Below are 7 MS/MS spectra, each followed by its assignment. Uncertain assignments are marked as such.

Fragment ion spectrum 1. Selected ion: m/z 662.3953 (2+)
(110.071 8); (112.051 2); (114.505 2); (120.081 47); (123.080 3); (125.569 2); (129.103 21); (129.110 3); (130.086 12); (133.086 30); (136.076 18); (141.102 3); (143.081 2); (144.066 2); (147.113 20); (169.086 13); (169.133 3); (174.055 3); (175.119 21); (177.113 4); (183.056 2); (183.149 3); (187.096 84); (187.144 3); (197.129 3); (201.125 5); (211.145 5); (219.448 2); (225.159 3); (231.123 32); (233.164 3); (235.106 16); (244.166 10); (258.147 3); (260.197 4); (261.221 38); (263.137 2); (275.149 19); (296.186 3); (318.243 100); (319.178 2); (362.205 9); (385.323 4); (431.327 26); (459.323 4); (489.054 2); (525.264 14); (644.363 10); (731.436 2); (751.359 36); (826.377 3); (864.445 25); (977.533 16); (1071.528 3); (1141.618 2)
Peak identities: none made
Assignment: unknown

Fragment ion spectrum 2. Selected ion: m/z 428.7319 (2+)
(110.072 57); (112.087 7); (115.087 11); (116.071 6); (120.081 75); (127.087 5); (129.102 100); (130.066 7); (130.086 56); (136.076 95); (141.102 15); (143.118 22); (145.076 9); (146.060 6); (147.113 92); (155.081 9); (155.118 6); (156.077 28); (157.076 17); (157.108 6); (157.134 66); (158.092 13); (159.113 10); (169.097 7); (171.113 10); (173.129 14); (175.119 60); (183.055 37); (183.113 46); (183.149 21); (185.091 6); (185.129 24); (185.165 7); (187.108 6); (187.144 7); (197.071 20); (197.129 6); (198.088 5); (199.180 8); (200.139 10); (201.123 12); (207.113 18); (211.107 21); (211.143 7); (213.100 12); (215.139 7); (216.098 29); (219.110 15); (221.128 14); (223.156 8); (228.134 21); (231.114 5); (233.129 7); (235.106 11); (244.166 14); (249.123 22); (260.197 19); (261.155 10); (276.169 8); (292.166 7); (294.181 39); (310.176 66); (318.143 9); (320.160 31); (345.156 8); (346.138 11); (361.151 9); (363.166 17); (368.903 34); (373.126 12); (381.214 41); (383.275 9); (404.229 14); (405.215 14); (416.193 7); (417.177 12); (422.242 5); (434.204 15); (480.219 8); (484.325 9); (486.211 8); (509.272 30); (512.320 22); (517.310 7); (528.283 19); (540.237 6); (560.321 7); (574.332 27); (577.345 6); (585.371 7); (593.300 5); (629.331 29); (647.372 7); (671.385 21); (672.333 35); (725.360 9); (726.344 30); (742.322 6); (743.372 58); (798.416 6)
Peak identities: none made
Assignment: not identified

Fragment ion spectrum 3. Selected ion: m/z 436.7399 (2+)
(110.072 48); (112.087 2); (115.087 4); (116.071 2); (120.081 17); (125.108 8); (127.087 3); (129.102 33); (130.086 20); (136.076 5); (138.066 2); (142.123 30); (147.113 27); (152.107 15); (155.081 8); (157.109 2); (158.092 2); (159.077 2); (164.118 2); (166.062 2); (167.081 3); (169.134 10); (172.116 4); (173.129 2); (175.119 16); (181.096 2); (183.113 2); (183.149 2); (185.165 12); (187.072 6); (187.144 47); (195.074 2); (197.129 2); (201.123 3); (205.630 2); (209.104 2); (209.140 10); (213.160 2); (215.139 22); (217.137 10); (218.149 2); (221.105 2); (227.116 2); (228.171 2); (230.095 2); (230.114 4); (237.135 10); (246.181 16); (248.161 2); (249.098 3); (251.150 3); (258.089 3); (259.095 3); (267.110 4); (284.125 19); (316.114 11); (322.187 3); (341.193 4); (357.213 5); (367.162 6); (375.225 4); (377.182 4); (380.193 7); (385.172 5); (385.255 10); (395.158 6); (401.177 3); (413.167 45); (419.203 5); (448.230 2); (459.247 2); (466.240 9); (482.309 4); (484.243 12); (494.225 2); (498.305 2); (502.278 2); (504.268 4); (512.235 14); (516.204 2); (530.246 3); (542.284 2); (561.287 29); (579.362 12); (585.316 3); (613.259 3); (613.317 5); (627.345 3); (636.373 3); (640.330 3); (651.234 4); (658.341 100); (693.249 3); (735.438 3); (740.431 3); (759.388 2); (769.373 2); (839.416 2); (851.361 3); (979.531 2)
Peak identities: y1-H2O 129.102, y1-NH3 130.086, y1 147.113, a2 187.144, b2-H2O 197.129, b2 215.139, y2-H2O 228.171, y2 246.181, int. PGE 284.125, int. GEE 316.114, y3-H2O 357.213, y3 375.225, int. TPGE 385.172, int. PGEE 413.167, y4 504.268, int. PGEEV 512.235, y5 561.287, y6-H2O 640.330, y6 658.341, y7 759.388
Assignment: LTPGEEVK (confidence 0.99)
Precursor error: +0.2 ppm
Explained intensity: 49%
Order not shown by the fragments: none

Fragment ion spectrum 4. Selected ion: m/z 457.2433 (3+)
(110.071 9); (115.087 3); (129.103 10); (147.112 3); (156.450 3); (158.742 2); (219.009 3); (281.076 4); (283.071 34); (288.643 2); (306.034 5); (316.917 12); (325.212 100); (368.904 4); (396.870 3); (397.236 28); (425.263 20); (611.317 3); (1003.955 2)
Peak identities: b2 2+ 129.103, y1 147.112
Assignment: KKFWEDFLEK (confidence 0.40) / something unlisted (confidence 0.60)

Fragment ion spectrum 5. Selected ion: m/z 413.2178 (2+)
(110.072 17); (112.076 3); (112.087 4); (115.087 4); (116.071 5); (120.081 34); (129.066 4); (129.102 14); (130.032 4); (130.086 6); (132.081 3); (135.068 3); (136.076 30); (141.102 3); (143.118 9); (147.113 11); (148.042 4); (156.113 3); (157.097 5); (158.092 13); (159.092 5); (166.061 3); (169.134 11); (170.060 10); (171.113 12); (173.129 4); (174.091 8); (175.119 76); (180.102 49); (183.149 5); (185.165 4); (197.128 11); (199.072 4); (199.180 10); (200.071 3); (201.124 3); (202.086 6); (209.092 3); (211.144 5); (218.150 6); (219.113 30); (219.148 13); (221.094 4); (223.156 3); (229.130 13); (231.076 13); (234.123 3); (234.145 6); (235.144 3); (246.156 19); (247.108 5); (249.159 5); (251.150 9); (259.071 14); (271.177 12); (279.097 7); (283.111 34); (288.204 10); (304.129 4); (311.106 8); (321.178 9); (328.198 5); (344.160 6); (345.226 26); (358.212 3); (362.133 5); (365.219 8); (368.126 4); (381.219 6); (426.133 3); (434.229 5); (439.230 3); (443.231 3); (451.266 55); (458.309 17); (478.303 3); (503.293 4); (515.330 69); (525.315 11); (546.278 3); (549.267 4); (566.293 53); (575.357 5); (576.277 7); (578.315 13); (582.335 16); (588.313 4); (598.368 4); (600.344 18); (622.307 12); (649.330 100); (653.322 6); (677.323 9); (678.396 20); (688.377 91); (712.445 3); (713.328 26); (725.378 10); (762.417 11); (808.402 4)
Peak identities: immonium R-NH3 112.087, immonium Y 136.076, y1-NH3 158.092, y1 175.119, y2-NH3 229.130, y2 246.156, b2-CH4SO 247.108, a2 283.111, b3-CH4SO 304.129, b2 311.106, y3-NH3 328.198, y3 345.226, b3 368.126, prec-CH4SO 2+ 381.219, y4 458.309, y5 515.330, y6 678.396
Assignment: M[Oxidation]YGLVAR (confidence 0.95)
Precursor error: -0.5 ppm
Explained intensity: 27%
Order not shown by the fragments: none

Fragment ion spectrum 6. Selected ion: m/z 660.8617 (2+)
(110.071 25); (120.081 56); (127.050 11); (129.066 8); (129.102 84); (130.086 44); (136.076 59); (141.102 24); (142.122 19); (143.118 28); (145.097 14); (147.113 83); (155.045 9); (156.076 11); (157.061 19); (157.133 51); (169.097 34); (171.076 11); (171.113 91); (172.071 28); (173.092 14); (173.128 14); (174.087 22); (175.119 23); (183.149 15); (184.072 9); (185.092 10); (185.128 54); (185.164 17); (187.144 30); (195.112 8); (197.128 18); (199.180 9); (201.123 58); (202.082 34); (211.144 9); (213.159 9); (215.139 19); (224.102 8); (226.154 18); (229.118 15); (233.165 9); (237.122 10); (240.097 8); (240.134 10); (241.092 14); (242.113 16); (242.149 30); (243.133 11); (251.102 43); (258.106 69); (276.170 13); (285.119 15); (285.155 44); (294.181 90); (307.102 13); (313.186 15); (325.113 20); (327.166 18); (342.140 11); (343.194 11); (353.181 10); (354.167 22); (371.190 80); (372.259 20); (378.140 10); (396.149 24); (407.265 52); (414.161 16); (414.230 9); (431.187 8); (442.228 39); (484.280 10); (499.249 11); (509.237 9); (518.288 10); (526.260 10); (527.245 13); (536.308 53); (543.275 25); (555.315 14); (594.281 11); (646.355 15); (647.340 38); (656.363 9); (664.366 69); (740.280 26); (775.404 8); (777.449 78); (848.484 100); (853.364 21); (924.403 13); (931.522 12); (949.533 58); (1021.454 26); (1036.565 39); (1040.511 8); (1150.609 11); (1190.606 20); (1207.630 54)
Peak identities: none made
Assignment: no confident match

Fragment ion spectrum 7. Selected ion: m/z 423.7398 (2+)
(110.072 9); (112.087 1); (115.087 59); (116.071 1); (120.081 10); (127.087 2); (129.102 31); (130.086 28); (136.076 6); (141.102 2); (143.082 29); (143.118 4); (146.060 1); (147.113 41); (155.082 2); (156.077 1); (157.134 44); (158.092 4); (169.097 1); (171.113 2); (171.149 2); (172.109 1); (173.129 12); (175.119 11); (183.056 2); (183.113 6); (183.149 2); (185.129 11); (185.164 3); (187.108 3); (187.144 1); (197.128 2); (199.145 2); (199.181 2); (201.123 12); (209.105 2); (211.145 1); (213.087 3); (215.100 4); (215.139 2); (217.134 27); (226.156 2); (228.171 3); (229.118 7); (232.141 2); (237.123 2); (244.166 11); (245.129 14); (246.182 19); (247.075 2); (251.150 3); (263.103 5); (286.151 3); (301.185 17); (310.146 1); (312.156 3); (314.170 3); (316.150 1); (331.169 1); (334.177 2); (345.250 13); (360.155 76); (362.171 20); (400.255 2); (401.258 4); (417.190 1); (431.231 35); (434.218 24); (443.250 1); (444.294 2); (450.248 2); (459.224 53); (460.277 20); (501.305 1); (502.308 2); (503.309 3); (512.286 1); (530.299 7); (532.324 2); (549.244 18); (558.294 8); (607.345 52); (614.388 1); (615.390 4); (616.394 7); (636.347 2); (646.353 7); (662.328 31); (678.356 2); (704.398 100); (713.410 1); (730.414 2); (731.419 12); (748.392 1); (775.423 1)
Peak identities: a2 115.087, immonium F 120.081, y1-H2O 129.102, y1-NH3 130.086, b2 143.082, y1 147.113, y2-H2O 228.171, y2 246.182, int. DVV 314.170, y3 345.250, int. PFD 360.155, int. FDV 362.171, y4-NH3 443.250, int. PFDV 459.224, y4 460.277, int. PFDVV 558.294, y5 607.345, y6 704.398
Assignment: AAPFDVVK (confidence 0.99)
Precursor error: +0.4 ppm
Explained intensity: 56%
Order not shown by the fragments: none

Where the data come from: The study covers Spodoptera frugiperda and Trichoplusia ni. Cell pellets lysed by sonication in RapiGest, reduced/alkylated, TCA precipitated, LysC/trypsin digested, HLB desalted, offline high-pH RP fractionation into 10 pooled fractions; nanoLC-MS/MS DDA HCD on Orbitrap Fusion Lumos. Digestion was done with trypsin. Charge deconvolution was applied to those fragments whose charge was readable.